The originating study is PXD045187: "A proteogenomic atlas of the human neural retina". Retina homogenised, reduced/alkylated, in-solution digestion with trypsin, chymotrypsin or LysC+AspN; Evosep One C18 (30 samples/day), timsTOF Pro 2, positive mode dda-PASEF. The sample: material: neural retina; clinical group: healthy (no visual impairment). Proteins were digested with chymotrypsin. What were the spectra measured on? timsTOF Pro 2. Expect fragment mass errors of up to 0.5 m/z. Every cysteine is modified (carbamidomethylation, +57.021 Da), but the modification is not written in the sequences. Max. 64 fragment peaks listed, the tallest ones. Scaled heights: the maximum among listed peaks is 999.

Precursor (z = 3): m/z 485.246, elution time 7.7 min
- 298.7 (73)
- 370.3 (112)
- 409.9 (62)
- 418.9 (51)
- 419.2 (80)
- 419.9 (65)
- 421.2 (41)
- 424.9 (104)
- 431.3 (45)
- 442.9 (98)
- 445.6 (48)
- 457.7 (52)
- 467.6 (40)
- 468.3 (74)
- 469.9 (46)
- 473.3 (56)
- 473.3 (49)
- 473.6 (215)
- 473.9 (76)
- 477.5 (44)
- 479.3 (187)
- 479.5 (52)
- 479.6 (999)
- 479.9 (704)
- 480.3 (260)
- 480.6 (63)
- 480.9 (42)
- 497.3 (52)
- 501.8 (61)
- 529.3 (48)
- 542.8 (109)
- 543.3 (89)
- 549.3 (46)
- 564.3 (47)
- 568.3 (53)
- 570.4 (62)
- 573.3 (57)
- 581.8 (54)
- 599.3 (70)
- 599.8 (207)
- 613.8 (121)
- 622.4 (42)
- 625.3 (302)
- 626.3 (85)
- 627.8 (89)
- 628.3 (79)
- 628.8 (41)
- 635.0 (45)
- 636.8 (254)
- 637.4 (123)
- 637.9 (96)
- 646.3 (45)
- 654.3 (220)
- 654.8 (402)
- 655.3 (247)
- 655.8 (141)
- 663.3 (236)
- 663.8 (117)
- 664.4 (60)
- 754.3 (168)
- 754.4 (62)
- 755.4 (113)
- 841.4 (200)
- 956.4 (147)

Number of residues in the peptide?
12 amino acid residues.

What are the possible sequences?
KQLKDSEERASY
Assignment confidence: 99%
Also possible: n/a

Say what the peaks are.
625.3 = y5+, 754.3 = y6+ +E, 841.4 = y7+ +S, 421.2 = y7++, 956.4 = y8+ +D, 542.8 = y9++ +K, 599.3 = y10++ +L, 663.3 = y11++ +Q, 370.3 = b3+ +KQL, 479.9 = b8++, 636.8 = b11++ +RAS, 424.9 = b11+++, 654.3 = y11-H2O++, 627.8 = b11-H2O++, 626.3 = y5+ M+1

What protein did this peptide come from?
Glutathione synthetase (GSS, P48637), residues 384 to 395.

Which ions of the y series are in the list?
y5, y6, y7, y8, y9, y10 and y11.

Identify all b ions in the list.
b3, b8 and b11.

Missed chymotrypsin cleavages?
Number missed: 1, directly after L3.